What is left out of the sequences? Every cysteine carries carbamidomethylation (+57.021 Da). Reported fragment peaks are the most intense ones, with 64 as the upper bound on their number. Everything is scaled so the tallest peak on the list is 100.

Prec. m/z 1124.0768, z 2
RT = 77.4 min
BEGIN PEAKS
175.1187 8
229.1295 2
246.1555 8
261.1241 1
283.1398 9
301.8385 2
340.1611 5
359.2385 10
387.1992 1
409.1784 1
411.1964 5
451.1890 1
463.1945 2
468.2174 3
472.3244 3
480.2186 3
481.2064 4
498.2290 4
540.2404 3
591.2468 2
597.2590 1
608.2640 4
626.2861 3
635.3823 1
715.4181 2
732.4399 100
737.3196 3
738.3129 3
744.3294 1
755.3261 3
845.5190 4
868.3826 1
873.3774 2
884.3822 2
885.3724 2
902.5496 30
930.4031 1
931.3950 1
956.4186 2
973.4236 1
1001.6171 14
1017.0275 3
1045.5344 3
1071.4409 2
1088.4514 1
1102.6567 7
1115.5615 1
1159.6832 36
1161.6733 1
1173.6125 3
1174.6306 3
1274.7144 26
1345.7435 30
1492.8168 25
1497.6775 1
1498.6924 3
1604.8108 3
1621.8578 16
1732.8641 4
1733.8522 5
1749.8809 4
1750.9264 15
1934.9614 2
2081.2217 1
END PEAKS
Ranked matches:
#1 ASGPGQQEFADGTVGIPYIIAR (firm)
Molecular formula: C100H155N27O32; Theoretical neutral mass: 2246.1331 Da; Error: +2.6 ppm; Intensity explained: 86%; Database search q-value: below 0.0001; From protein: Uncharacterized protein (SMACR_06410, A0A8S8ZJS9); Species: Sordaria macrospora
Labelled peaks: {"175.1187": "y1", "246.1555": "y2", "359.2385": "y3", "472.3244": "y4", "635.3823": "y5", "732.4399": "y6", "845.5190": "y7", "902.5496": "y8", "1001.6171": "y9", "1102.6567": "y10", "1159.6832": "y11", "1274.7144": "y12", "1345.7435": "y13", "1492.8168": "y14", "1621.8578": "y15", "1934.9614": "y18", "498.2290": "b6", "626.2861": "b7", "755.3261": "b8", "973.4236": "b10", "1088.4514": "b11", "229.1295": "y2-17", "715.4181": "y6-17", "1604.8108": "y15-17", "1732.8641": "y16-17", "480.2186": "b6-18", "481.2064": "b6-17", "737.3196": "b8-18", "738.3129": "b8-17", "884.3822": "b9-18", "885.3724": "b9-17", "956.4186": "b10-17", "1071.4409": "b11-17", "1497.6775": "b16-18", "1498.6924": "b16-17", "1115.5615": "p-17^2", "261.1241": "internal PY", "283.1398": "internal PGQ", "340.1611": "internal GPGQ", "411.1964": "internal PGQQ", "540.2404": "internal PGQQE"}

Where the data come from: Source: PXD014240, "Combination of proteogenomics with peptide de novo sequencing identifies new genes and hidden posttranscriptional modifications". Organism of origin: Sordaria macrospora. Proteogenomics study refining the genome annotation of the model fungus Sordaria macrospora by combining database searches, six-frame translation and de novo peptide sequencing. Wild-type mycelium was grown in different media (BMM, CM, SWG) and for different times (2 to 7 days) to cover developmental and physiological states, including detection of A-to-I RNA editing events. Experimental condition: strain: R19027 (wild type); genotype: wild type; genome: PRJNA391581; material: mycelium; time: 7 days; medium: BMM liquid medium; method: trypsin digestion, pH 8. Cleavage enzyme: trypsin.